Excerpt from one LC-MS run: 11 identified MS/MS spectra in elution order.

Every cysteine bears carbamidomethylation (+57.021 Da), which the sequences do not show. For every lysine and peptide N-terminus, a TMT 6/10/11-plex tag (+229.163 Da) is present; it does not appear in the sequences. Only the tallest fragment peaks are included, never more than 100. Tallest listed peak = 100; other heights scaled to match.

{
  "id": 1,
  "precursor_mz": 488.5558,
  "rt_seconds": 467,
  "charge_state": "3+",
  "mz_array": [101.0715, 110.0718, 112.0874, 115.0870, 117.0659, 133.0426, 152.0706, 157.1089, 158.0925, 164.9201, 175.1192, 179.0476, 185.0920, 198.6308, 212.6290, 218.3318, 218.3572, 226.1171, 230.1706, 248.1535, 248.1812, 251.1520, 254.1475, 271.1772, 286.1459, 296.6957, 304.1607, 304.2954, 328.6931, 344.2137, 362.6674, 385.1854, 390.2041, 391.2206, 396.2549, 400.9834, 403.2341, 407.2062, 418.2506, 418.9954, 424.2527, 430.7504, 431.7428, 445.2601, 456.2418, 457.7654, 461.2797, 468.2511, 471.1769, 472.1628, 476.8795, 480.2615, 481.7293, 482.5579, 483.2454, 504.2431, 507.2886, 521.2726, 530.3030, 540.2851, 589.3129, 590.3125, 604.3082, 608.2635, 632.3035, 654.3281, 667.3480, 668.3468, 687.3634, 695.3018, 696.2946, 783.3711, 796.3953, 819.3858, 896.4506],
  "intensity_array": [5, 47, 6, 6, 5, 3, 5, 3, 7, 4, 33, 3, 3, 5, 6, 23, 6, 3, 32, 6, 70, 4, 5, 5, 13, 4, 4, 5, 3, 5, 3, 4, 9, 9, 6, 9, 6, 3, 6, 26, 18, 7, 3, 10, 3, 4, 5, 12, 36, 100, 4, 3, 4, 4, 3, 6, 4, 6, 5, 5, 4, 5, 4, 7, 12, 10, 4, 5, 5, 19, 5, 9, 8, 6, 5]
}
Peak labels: 175.1192 [y1 +R]; 608.2635 [y4 +CLC]; 695.3018 [y5 +S]; 344.2137 [b1 +N]; 504.2431 [b2 +C]; 632.3035 [b3 +Q]; 385.1854 [b4^2 +H]; 157.1089 [y1-H2O]; 158.0925 [y1-NH3]; 604.3082 [a3]; 101.0715 [immonium Q]; 110.0718 [immonium H]; 112.0874 [immonium R-NH3]; 133.0426 [immonium C(cam)]; 230.1706 [whole tag]
ID: NCQHSCLCR - 99%
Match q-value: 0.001

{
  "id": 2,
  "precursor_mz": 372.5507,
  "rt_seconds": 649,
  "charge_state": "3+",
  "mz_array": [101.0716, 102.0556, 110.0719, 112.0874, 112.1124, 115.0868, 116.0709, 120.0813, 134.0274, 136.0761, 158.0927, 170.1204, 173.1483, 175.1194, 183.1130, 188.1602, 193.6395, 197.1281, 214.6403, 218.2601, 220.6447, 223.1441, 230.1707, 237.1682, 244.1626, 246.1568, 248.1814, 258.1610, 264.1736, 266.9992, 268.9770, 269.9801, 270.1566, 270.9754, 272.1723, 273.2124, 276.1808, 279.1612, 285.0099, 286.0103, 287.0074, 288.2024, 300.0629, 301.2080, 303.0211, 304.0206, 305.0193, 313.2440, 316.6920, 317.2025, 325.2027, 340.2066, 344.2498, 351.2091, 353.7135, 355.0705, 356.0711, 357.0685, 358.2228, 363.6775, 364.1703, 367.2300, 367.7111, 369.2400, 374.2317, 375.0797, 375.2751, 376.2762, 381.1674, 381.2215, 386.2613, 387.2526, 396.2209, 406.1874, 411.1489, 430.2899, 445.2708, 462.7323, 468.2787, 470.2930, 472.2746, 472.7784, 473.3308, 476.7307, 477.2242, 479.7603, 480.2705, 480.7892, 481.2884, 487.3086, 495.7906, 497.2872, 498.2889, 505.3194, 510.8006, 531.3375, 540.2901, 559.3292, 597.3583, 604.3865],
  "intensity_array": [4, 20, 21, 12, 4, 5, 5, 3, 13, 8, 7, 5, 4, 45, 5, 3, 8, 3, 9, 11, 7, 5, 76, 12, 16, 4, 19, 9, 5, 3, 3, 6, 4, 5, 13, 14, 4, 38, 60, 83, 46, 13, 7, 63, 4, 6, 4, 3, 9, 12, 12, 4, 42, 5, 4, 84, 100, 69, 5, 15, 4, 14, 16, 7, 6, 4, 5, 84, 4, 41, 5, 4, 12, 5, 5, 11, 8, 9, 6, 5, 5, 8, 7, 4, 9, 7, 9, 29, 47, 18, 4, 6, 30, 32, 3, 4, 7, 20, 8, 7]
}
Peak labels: 175.1194 [y1 +R]; 272.1723 [y2 +P]; 214.6403 [y3^2 +R]; 279.1612 [y4^2 +E]; 317.2025 [b1 +S]; 430.2899 [b2 +L]; 559.3292 [b3 +E]; 158.0927 [y1-NH3]; 540.2901 [y4-NH3]; 270.1566 [y4-H2O^2]; 531.3375 [a3]; 102.0556 [immonium E]; 112.0874 [immonium R-NH3]; 230.1707 [whole tag]
ID: SLEERPR - 90%
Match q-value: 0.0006

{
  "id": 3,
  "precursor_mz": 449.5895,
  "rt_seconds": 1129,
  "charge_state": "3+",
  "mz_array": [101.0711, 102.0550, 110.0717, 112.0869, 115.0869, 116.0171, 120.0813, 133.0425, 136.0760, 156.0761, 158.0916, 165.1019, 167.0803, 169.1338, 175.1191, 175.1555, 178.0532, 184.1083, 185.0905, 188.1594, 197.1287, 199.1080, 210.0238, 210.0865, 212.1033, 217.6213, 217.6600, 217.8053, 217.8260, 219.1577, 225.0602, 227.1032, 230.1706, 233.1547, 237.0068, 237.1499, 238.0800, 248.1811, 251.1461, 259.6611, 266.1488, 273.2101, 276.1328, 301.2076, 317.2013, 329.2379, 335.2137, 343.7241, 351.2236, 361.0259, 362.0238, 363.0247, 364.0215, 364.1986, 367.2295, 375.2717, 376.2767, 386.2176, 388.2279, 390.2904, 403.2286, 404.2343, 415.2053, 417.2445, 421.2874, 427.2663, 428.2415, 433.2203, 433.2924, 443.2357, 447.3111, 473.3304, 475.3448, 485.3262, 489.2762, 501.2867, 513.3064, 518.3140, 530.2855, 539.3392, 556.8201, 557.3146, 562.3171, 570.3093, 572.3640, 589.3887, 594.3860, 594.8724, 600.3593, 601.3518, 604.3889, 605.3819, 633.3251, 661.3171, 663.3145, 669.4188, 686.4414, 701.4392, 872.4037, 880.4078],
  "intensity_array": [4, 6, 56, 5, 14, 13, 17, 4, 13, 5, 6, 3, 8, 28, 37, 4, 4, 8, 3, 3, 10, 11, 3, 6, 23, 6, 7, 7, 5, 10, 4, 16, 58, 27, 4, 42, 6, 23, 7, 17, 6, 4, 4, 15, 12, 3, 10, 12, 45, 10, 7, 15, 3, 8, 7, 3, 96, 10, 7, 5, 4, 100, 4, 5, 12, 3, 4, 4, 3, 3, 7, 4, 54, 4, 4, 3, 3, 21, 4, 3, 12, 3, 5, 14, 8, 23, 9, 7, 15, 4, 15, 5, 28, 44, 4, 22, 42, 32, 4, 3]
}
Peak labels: 376.2767 [y1 +K]; 475.3448 [y2 +V]; 589.3887 [y3 +N]; 686.4414 [y4 +P]; 343.7241 [y4^2]; 317.2013 [b1 +S]; 404.2343 [b2 +S]; 501.2867 [b3 +P]; 661.3171 [b4 +C]; 572.3640 [y3-NH3]; 669.4188 [y4-NH3]; 335.2137 [y4-NH3^2]; 633.3251 [a4]; 133.0425 [immonium C(cam)]; 230.1706 [whole tag]
ID: SSPCPNVK - 99%
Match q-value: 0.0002

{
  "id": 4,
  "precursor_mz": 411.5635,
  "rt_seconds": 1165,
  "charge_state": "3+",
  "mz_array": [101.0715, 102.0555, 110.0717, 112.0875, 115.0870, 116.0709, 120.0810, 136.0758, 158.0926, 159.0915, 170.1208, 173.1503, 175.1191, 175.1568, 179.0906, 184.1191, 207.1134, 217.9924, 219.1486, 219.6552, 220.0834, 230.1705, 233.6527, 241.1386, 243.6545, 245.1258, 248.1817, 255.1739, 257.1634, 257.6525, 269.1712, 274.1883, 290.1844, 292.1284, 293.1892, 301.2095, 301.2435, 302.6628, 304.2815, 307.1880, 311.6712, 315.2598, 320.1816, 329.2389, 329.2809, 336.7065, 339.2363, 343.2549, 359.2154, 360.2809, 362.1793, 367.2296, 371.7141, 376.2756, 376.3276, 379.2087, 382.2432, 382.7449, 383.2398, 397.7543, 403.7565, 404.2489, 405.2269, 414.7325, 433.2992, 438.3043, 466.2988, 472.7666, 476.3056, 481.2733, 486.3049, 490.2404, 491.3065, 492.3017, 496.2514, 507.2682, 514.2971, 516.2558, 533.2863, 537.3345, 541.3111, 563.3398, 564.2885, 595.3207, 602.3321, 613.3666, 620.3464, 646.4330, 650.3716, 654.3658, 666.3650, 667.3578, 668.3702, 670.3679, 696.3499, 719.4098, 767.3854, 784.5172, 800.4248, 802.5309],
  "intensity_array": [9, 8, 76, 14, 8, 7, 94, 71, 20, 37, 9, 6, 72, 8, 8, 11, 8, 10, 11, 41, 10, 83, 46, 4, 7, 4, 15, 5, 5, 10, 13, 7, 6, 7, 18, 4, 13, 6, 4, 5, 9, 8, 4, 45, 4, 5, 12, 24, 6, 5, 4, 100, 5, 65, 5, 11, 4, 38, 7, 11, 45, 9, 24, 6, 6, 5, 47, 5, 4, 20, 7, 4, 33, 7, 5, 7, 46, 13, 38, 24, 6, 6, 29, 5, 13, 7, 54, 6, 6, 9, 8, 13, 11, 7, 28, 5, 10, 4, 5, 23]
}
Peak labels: 175.1191 [y1 +R]; 274.1883 [y2 +V]; 405.2269 [y3 +M]; 533.2863 [y4 +Q]; 696.3499 [y5 +Y]; 767.3854 [y6 +A]; 329.2389 [b1 +V]; 466.2988 [b2 +H]; 233.6527 [b2^2]; 537.3345 [b3 +A]; 269.1712 [b3^2]; 414.7325 [b5^2 +YQ]; 158.0926 [y1-NH3]; 257.1634 [y2-NH3]; 516.2558 [y4-NH3]; 301.2435 [a1]; 438.3043 [a2]; 101.0715 [immonium Q]; 110.0717 [immonium H]; 112.0875 [immonium R-NH3]; 136.0758 [immonium Y]; 230.1705 [whole tag]
ID: VHAYQMVR - 99%
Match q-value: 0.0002

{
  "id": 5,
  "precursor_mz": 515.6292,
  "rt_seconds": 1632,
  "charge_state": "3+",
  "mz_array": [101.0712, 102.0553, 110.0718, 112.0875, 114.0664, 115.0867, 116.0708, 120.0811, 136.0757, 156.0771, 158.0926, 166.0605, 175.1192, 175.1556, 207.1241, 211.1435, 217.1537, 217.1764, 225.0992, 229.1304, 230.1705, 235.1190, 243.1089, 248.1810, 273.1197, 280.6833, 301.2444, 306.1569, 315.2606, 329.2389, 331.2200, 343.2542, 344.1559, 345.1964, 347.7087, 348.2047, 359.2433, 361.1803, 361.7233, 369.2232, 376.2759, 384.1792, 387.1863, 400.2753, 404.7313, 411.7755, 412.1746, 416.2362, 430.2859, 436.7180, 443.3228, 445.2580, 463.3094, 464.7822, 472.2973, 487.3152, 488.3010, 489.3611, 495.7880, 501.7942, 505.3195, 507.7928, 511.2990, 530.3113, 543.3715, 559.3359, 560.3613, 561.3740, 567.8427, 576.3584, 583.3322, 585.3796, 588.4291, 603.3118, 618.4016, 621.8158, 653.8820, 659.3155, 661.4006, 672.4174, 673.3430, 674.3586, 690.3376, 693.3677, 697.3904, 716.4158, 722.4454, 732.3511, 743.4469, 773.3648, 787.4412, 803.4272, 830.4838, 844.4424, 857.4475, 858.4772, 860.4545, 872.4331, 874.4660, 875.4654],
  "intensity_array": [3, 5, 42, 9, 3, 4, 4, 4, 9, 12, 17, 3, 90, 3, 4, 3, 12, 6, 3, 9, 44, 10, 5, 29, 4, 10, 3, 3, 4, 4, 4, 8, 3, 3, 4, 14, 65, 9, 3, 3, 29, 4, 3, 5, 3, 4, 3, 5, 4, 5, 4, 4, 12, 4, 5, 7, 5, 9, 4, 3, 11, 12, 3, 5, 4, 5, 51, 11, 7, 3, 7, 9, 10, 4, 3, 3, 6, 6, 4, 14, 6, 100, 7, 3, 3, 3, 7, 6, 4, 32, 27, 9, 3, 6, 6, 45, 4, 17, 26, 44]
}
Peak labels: 376.2759 [y1 +K]; 463.3094 [y2 +S]; 560.3613 [y3 +P]; 280.6833 [y3^2]; 472.2973 [y7^2]; 345.1964 [b1 +D]; 659.3155 [b4 +EQG]; 773.3648 [b5 +N]; 872.4331 [b6 +V]; 844.4424 [a6]; 101.0712 [immonium Q]; 102.0553 [immonium E]; 230.1705 [whole tag]
ID: DEQGNVLPSK - 99%
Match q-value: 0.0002

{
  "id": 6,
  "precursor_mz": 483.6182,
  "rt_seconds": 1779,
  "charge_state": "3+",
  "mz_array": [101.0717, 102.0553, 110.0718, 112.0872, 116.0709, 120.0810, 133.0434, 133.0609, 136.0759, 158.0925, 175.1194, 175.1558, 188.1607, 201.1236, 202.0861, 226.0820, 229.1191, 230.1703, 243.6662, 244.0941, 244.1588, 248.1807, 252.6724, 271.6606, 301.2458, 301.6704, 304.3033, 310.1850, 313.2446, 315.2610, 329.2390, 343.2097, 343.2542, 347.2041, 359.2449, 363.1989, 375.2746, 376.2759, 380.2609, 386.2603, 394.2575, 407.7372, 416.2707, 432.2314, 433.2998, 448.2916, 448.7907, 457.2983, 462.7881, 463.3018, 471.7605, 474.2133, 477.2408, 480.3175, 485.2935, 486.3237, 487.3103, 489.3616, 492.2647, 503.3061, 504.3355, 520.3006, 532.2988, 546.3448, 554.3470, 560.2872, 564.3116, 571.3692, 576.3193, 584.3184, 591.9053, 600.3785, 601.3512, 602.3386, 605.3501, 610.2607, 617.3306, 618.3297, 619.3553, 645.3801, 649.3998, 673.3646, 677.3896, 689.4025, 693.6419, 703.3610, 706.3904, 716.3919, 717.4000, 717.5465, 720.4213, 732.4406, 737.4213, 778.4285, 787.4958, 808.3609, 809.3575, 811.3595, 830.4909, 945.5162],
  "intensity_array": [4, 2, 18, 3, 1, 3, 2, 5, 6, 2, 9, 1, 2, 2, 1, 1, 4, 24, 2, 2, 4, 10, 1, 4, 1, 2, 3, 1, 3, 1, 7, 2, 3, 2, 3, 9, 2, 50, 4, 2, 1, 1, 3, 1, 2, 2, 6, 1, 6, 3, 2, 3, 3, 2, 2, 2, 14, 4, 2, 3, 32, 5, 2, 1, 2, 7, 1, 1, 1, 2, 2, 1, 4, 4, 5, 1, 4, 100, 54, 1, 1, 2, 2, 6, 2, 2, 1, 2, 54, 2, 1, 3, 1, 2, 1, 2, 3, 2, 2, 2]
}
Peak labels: 376.2759 [y1 +K]; 504.3355 [y2 +Q]; 252.6724 [y2^2]; 619.3553 [y3 +D]; 310.1850 [y3^2]; 732.4406 [y4 +I]; 329.2390 [b1 +V]; 416.2707 [b2 +S]; 503.3061 [b3 +S]; 618.3297 [b4 +D]; 717.4000 [b5 +V]; 830.4909 [b6 +I]; 945.5162 [b7 +D]; 359.2449 [y1-NH3]; 486.3237 [y2-H2O]; 487.3103 [y2-NH3]; 244.1588 [y2-NH3^2]; 601.3512 [y3-H2O]; 602.3386 [y3-NH3]; 301.6704 [y3-NH3^2]; 485.2935 [b3-H2O]; 301.2458 [a1]; 689.4025 [a5]; 201.1236 [internal-ID-CO]; 229.1191 [internal-ID]; 244.0941 [internal-DQ]; 101.0717 [immonium Q]; 230.1703 [whole tag]
ID: VSSDVIDQK - 99%
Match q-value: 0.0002

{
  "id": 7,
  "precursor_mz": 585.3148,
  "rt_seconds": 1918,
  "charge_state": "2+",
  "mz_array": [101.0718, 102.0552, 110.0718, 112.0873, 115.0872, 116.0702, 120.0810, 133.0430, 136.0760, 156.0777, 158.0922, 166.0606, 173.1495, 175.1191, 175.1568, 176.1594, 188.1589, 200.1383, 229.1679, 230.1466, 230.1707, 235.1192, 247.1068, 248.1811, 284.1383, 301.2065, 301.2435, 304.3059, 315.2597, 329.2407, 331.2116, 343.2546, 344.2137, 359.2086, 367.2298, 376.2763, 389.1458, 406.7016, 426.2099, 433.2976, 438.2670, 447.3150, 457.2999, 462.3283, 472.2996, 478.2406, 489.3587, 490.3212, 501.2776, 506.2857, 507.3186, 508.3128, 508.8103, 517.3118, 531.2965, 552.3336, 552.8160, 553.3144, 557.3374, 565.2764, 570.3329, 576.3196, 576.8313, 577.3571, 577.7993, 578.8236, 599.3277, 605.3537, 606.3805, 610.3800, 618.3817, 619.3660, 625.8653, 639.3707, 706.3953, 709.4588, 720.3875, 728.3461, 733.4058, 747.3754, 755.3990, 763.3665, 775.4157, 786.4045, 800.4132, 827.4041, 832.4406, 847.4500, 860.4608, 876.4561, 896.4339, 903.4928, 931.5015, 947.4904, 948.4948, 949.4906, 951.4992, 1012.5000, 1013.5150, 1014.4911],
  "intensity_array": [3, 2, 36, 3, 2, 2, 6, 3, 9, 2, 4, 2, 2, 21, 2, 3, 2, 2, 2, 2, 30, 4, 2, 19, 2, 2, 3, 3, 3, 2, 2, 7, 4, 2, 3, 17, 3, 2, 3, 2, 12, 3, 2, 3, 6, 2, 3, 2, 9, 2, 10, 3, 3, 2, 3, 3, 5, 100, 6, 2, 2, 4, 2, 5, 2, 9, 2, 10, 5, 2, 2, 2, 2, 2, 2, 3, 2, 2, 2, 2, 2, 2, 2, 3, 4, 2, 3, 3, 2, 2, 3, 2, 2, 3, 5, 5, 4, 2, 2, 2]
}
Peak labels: 175.1191 [y1 +R]; 331.2116 [y3 +GV]; 565.2764 [y5 +M[+15.9949]S]; 343.2546 [b1 +L]; 490.3212 [b2 +F]; 605.3537 [b3 +D]; 896.4339 [b6 +M[+15.9949]SG]; 158.0922 [y1-NH3]; 501.2776 [y5-CH4SO]; 775.4157 [b5-CH4SO]; 832.4406 [b6-CH4SO]; 315.2597 [a1]; 462.3283 [a2]; 577.3571 [a3]; 553.3144 [p-CH4SO^2]; 112.0873 [immonium R-NH3]; 120.0810 [immonium F]; 230.1707 [whole tag]
ID: LFDM[+15.9949]SGVR - 90%
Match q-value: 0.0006

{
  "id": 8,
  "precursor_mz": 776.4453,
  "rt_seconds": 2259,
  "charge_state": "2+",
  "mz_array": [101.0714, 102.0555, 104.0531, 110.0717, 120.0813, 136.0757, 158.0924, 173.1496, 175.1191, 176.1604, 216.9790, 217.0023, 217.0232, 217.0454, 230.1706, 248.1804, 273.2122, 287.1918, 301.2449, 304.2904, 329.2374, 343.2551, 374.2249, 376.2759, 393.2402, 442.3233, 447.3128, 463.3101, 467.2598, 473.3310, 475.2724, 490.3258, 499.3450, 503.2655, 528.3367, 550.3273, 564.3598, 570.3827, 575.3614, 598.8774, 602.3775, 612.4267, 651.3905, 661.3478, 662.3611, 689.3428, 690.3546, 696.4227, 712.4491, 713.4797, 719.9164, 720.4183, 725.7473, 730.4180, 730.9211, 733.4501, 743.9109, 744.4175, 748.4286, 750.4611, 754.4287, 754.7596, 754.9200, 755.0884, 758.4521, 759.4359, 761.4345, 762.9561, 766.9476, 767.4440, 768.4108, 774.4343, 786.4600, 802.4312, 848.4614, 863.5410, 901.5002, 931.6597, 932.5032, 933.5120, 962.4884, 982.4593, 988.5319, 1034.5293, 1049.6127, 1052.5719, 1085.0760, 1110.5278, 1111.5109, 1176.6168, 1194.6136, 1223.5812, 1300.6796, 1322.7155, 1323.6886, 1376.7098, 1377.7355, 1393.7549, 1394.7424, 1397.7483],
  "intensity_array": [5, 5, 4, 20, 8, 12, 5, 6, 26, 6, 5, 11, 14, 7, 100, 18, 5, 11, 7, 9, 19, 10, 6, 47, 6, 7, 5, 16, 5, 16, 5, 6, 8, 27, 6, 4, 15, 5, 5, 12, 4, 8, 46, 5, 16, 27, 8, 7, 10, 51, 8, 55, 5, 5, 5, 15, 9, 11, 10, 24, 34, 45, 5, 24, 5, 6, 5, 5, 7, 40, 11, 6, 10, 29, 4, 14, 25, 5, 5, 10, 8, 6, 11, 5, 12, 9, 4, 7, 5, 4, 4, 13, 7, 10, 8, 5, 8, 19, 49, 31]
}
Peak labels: 376.2759 [y1 +K]; 463.3101 [y2 +S]; 564.3598 [y3 +T]; 651.3905 [y4 +S]; 750.4611 [y5 +V]; 863.5410 [y6 +L]; 1049.6127 [y7 +W]; 287.1918 [b1 +G]; 374.2249 [b2 +S]; 503.2655 [b3 +E]; 689.3428 [b4 +W]; 802.4312 [b5 +L]; 901.5002 [b6 +V]; 988.5319 [b7 +S]; 1176.6168 [b9 +TS]; 475.2724 [a3]; 661.3478 [a4]; 774.4343 [a5]; 767.4440 [p-H2O^2]; 102.0555 [immonium E]; 230.1706 [whole tag]
ID: GSEWLVSTSK - 99%
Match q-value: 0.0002

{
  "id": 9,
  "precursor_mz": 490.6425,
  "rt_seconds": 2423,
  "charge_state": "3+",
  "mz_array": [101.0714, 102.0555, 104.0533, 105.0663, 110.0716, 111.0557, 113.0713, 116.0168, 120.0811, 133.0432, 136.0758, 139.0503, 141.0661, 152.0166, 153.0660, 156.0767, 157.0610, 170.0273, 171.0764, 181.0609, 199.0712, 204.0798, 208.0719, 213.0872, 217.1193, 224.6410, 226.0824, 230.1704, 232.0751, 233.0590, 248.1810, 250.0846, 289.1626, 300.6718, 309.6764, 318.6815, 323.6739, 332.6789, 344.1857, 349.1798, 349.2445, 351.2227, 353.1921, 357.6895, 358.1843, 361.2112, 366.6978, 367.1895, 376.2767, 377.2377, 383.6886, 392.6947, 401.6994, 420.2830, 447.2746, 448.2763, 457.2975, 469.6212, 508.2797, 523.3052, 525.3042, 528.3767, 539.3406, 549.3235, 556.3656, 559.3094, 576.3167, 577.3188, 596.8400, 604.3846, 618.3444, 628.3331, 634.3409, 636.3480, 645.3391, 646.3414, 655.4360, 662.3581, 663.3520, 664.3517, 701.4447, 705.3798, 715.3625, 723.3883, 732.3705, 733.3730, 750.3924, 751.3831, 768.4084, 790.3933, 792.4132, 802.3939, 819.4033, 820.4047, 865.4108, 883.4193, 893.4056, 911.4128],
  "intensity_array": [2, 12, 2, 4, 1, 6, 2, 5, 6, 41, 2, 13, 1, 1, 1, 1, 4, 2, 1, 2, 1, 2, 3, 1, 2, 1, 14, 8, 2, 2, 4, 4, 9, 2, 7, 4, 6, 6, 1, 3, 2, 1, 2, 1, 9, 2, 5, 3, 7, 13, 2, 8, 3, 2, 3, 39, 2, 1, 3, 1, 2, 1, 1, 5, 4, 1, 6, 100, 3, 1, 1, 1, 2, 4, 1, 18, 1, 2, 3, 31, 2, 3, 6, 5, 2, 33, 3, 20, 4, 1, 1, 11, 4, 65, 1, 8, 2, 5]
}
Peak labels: 376.2767 [y1 +K]; 604.3846 [y3 +DL]; 701.4447 [y4 +P]; 351.2227 [y4^2]; 457.2975 [b2 +IN]; 556.3656 [b3 +V]; 655.4360 [b4 +V]; 539.3406 [b3-NH3]; 528.3767 [a3]; 230.1704 [whole tag]
ID: INVVNPDLK - 90%
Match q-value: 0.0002

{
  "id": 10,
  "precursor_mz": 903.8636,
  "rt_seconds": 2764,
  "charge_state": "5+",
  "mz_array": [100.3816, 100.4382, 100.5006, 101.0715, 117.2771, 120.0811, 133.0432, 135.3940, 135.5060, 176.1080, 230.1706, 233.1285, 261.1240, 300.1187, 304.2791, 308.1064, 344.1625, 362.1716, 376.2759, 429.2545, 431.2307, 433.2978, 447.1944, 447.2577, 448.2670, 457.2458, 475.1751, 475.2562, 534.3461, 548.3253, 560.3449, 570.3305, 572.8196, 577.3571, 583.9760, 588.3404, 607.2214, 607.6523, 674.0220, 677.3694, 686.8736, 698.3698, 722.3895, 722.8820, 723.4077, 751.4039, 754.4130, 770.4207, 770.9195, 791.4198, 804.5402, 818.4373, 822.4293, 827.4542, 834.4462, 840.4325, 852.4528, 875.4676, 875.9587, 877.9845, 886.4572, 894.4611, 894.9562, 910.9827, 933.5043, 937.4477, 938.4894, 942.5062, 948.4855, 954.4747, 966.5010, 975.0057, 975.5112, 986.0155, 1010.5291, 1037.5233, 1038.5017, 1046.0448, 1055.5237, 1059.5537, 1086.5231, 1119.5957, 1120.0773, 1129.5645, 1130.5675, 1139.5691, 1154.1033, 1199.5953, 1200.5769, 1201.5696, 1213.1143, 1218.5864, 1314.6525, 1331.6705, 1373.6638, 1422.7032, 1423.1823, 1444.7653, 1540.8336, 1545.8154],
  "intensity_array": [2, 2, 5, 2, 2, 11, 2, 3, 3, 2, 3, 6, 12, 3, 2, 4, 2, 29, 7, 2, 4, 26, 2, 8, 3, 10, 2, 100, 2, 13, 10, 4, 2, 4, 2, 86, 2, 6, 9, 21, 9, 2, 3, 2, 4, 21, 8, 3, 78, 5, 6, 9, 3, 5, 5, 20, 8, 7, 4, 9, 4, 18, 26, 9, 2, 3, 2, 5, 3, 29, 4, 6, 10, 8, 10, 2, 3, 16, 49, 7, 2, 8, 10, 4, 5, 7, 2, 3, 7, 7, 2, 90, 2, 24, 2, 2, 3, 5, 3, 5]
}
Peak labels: 431.2307 [y3 +QQR]; 686.8736 [y10^2]; 722.3895 [y11^2 +A]; 1540.8336 [y12 +P]; 770.9195 [y12^2]; 827.4542 [y13^2 +I]; 877.9845 [y14^2 +T]; 942.5062 [y15^2 +E]; 986.0155 [y16^2 +S]; 1059.5537 [y17^2 +F]; 1139.5691 [y18^2 +C]; 1213.1143 [y19^2 +F]; 577.3571 [b3 +AYI]; 572.8196 [b8^2]; 754.4130 [b11^2 +YSI]; 818.4373 [b12^2 +Q]; 875.4676 [b13^2 +N]; 910.9827 [b14^2 +A]; 975.0057 [b15^2 +Q]; 1010.5291 [b16^2 +A]; 1046.0448 [b17^2 +A]; 1119.5957 [b18^2 +F]; 1199.5953 [b19^2 +C]; 933.5043 [y15-H2O^2]; 1130.5675 [y18-H2O^2]; 966.5010 [b15-NH3^2]; 1037.5233 [b17-NH3^2]; 1422.7032 [b23-H2O^2]; 1423.1823 [b23-NH3^2]; 101.0715 [immonium Q]; 120.0811 [immonium F]; 133.0432 [immonium C(cam)]; 230.1706 [whole tag]; 975.5112 [b15^2 M+1]
ID: AYIPEGQRYSIQNAQAAFCFSETIPAPTGKEEAQQR - 99%
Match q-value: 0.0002

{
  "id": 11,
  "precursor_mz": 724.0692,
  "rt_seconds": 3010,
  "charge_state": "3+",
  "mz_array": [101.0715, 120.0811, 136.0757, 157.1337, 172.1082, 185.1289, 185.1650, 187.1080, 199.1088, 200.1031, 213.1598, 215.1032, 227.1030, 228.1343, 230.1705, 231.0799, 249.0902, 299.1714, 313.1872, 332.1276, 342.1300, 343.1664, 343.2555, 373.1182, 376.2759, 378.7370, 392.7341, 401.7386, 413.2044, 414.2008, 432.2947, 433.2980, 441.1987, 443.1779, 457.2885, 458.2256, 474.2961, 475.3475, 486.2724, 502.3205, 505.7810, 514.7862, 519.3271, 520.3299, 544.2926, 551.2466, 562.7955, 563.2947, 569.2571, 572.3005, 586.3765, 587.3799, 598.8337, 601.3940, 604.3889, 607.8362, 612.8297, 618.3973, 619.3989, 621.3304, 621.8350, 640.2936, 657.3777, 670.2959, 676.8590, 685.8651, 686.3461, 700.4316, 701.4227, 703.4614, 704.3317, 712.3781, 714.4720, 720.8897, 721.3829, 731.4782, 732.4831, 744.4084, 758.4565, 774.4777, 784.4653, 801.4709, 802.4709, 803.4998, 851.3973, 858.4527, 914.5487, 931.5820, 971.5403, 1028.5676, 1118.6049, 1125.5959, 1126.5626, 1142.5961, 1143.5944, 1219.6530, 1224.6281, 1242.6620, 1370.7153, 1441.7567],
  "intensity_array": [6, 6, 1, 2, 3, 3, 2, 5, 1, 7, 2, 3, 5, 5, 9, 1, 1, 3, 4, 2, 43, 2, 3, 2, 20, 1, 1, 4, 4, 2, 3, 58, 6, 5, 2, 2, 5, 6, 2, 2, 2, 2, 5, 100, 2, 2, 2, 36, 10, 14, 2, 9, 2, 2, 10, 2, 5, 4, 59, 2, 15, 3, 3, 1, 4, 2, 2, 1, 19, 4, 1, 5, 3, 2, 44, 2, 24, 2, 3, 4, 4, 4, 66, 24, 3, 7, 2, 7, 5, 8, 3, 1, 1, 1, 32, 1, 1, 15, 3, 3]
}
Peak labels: 376.2759 [y1 +K]; 475.3475 [y2 +V]; 604.3889 [y3 +E]; 703.4614 [y4 +V]; 544.2926 [b3 +ENA]; 657.3777 [b4 +L]; 744.4084 [b5 +S]; 858.4527 [b6 +N]; 971.5403 [b7 +L]; 1118.6049 [b8 +F]; 1219.6530 [b9 +T]; 586.3765 [y3-H2O]; 120.0811 [immonium F]; 230.1705 [whole tag]
ID: ENALSNLFTM[+15.9949]TVEVK - 90%
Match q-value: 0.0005

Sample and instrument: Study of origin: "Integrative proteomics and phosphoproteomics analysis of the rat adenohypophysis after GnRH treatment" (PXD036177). Sample: Rattus norvegicus. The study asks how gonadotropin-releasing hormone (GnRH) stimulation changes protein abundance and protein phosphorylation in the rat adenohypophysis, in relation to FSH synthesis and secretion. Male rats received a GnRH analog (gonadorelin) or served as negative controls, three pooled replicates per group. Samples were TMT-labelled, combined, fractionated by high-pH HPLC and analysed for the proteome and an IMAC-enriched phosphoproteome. Sample details: material: adenohypophysis; multiplexed conditions: negative control and GnRH (gonadorelin) treated. Enzyme used for proteolysis: trypsin. Setup: Q Exactive HF, HCD.